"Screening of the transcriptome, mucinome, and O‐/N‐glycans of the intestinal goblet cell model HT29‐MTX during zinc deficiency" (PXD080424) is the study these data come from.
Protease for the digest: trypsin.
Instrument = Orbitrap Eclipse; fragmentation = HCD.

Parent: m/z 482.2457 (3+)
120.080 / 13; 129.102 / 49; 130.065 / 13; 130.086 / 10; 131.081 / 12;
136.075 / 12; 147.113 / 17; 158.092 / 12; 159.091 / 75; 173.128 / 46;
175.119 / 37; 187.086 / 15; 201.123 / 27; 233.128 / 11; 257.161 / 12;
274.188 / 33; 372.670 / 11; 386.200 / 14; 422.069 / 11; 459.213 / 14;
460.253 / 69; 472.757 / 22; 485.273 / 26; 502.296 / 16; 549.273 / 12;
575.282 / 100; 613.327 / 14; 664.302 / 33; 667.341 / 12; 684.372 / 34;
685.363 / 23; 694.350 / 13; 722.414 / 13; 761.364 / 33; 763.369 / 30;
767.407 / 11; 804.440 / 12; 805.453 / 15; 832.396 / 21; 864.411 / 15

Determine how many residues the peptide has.
It contains 12 residues.

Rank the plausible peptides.
KQEVQAWDGEVR
Probability correct: 99%

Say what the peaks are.
mz,ion
175.12,y1+ +R
274.19,y2+ +V
460.25,y4+ +GE
575.28,y5+ +D
761.36,y6+ +W
832.40,y7+ +A
257.16,b2+ +KQ
386.20,b3+ +E
485.27,b4+ +V
613.33,b5+ +Q
684.37,b6+ +A
158.09,y1-NH3+
372.67,y6-NH3++
120.08,b2-H2O++
667.34,b6-NH3+
159.09,Imm-W

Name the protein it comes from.
Ubiquitin carboxyl-terminal hydrolase 5 (USP5, P45974), residues 163 to 174.

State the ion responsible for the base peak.
The ion at m/z 575.282 is y5+, corresponding to the last 5 residues (DGEVR), charge 1+.

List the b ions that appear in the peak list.
b2, b3, b4, b5 and b6.